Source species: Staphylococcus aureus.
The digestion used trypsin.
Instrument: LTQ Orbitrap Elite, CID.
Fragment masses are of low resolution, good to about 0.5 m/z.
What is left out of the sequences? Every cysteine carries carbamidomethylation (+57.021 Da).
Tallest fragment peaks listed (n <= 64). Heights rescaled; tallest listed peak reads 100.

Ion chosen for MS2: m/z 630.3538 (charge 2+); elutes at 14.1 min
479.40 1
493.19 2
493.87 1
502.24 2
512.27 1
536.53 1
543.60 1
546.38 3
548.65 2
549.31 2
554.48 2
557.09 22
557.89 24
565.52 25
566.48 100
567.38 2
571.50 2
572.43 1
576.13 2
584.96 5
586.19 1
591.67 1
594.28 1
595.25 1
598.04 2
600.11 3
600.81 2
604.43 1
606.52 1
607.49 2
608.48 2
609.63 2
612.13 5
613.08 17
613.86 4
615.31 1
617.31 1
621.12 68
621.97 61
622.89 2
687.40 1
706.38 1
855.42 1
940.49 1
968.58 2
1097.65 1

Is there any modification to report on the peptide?
Negative.

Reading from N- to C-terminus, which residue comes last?
Lysine [K].

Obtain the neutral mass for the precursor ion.
First m/z − 1.00728, then × 2: 1258.693 Da.

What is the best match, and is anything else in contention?
QRLRCASIQK (98%)

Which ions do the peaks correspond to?
546.38 = y5, 557.09 = b9++ or y9-H2O++, 566.48 = y9++, 621.12 = p-H2O++, 968.58 = b8-NH3

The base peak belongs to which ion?
mz=566.48; ion=y9++; description=the last 9 residues (RLRCASIQK), charge 2+

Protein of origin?
Albumin (ALB, P02769, Bos taurus), residues 219 to 228.

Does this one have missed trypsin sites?
Total missed: 2 (after R2 and R4).

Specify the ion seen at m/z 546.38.
The signal at m/z 546.38 is annotated y5: the last 5 residues (ASIQK), charge 1+.